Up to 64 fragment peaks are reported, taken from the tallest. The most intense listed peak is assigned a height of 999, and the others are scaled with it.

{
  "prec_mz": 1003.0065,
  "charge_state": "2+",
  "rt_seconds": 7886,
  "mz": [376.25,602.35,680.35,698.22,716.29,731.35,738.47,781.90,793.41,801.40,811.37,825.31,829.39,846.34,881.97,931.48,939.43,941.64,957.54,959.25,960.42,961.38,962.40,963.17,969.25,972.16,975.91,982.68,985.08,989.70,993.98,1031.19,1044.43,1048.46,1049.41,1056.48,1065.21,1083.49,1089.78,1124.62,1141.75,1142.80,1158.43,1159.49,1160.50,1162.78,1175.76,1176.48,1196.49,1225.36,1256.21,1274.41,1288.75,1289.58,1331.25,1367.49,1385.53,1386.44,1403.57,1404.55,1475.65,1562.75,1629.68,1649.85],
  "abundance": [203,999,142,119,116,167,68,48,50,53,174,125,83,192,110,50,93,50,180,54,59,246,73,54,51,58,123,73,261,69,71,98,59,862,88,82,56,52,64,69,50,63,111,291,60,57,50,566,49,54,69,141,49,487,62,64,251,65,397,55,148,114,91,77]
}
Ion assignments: [(376.25, "y1"), (602.35, "y3"), (731.35, "y4"), (846.34, "y5"), (961.38, "y6"), (1048.46, "y7"), (1176.48, "y8"), (1289.58, "y9"), (1475.65, "y10"), (738.47, "y10^2+"), (1562.75, "y11"), (781.90, "y11^2+"), (1649.85, "y12"), (825.31, "y12^2+"), (881.97, "y13^2+"), (716.29, "b6"), (829.39, "b7"), (957.54, "b8"), (1044.43, "b9"), (1159.49, "b10"), (1274.41, "b11"), (1403.57, "b12"), (1629.68, "b14"), (1158.43, "y8-H2O"), (698.22, "b6-H2O"), (811.37, "b7-H2O"), (939.43, "b8-H2O"), (1385.53, "b12-H2O"), (801.40, "a7"), (993.98, "precursor-H2O^2+"), (962.40, "y6 M+1"), (1049.41, "y7 M+1"), (1160.50, "b10 M+1"), (1386.44, "b12-H2O M+1"), (1404.55, "b12 M+1")]
Possible sequences:
1. ELLSSWLQSDDEPEK(+229.16) | 0.99
PTMs: a TMT 6/10/11-plex tag on K15
Molecular formula: C85[13C]4H138N19[15N]O32
Monoisotopic mass: 2003.9891 Da
Error: +4.7 ppm
Share of listed intensity explained: 77%
Bond coverage: 12 of 14
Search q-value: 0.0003
Protein: Inter-alpha-trypsin inhibitor heavy chain H5 (ITIH5, Q86UX2)
Protein positions: 584-598
Taxon: Homo sapiens
Neutral mass: 2003.998 Da
Order taken from the database: E1-L2, P13-E14

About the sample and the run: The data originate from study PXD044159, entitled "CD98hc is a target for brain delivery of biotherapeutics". Species sampled: Homo sapiens. Protein cleavage by trypsin. Spectra were acquired by CID fragmentation; the instrument was Orbitrap Fusion. Fragment tolerance: 0.5 m/z.